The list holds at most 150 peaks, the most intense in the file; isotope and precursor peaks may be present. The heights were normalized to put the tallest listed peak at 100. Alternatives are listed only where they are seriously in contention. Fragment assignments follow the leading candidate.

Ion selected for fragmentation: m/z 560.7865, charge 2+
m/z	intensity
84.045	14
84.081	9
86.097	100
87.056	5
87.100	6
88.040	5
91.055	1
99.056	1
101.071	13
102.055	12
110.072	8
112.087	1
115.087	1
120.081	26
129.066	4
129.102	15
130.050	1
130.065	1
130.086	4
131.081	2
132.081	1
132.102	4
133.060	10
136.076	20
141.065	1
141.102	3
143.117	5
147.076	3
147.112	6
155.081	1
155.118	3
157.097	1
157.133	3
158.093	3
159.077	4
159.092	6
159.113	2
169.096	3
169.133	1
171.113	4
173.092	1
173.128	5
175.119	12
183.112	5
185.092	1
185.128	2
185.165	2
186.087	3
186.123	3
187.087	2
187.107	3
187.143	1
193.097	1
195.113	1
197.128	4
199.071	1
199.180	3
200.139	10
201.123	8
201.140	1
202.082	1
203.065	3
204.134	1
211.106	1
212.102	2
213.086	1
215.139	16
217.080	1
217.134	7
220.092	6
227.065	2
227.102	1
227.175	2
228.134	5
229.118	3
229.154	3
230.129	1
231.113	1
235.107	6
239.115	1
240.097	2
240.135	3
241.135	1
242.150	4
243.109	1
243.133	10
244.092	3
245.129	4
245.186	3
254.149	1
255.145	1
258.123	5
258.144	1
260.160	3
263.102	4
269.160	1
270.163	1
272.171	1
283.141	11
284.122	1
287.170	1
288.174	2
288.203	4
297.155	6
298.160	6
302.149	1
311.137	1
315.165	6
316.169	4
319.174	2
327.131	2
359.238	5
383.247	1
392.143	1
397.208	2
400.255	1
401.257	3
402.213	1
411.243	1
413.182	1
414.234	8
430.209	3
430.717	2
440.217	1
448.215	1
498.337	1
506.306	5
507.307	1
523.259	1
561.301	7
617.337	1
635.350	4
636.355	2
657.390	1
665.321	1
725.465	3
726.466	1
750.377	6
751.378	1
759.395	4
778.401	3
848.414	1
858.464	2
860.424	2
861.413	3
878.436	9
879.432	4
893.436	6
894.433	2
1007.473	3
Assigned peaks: 175.119 = y_1, 288.203 = y_2, 359.238 = y_3, 506.306 = y_4, 635.350 = y_5, 750.377 = y_6, 878.436 = y_7, 1007.473 = y_8, 243.133 = b_2, 158.093 = y_1-NH3, 617.337 = y_5-H2O, 860.424 = y_7-H2O, 861.413 = y_7-NH3, 430.717 = y_7-H2O^2, 215.139 = a_2, 392.143 = internal-DEF, 84.045 = imm E-H2O, 86.097 = imm L/I, 88.040 = imm D, 101.071 = imm Q, 102.055 = imm E, 112.087 = imm R-NH3, 120.081 = imm F, 87.100 = imm L/I 13C, 507.307 = y_4 13C, 636.355 = y_5 13C, 751.378 = y_6 13C, 879.432 = y_7 13C
Peptide call: LEQDEFALR
Estimated probability: 0.99
Modifications: none
Formula: C49H77N13O17
Calculated mass: 1119.5560 Da
Mass error: +2.1 ppm
Backbone bonds with an ion: 8 of 8
Source protein: Trifunctional enzyme subunit beta, mitochondrial (hadhb, Q7ZTH6)
Taxon: Danio rerio
Order taken from the database: none

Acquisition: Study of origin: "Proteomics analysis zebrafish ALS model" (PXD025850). Material from Danio rerio was analysed. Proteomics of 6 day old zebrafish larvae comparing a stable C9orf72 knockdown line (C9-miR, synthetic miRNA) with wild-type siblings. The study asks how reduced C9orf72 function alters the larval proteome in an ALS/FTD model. Sample conditions: material: whole larvae; time: 6 days post fertilization. Enzyme used for proteolysis: trypsin. These spectra were measured on Q Exactive.